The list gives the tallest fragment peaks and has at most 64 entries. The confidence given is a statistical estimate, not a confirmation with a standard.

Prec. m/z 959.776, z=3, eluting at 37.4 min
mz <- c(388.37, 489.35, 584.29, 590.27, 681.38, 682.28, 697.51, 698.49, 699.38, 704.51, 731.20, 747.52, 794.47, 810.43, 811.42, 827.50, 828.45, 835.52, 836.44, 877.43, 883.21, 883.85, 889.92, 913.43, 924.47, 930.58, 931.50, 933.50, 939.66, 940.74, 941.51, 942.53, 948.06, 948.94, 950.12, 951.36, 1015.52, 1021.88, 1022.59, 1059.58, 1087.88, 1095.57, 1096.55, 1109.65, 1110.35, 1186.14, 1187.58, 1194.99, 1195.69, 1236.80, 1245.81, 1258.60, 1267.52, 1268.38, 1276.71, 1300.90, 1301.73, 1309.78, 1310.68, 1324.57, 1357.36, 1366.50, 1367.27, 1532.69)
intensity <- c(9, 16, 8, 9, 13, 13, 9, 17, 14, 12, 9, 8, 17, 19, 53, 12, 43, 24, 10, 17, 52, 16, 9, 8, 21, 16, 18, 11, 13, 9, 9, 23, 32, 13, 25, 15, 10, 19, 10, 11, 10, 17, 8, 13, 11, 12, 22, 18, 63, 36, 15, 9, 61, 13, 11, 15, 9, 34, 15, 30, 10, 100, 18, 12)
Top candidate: VINPETYIEQETDSYMEMNTTQIK
Est. probability: 99%
Mods: none | Formula: C123H193N29O46S2 | Calculated mass: 2876.3096 Da | Share of listed intensity explained: 42% | Cleavages seen: 14 of 23 | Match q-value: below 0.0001 | Protein: ABC transporter permease (B2M23_00715, A0AAC9QYI7) | Residues: 141-164 | Precursor neutral mass: 2876.306 Da
Identified fragments:
388.37 y3
489.35 y4
590.27 y5
704.51 y6
731.20 y12²⁺
810.43 b14²⁺
835.52 y7
836.44 y7+i
883.21 b15-H2O²⁺
913.43 b8-NH3
930.58 b8
1021.88 b17²⁺ or y17-H2O²⁺
1059.58 b9
1087.88 b18²⁺
1095.57 y9
1096.55 y9+i
1186.14 b20-H2O²⁺
1187.58 b10
1194.99 b20²⁺
1236.80 b21-H2O²⁺
1245.81 b21²⁺
1258.60 y10
1309.78 b22²⁺
1357.36 b23-H2O²⁺
1366.50 b23²⁺
1532.69 b13

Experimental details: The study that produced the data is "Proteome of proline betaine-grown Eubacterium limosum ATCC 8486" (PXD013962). Material from Eubacterium limosum was analysed. Sample conditions: strain: ATCC 8486; material: cells; medium: defined medium with 50 mM proline betaine; treatment: growth substrate proline betaine. The digestion used trypsin. Measurements were performed with Orbitrap Fusion as the instrument. The fragment scans are low resolution (about ±0.5 m/z).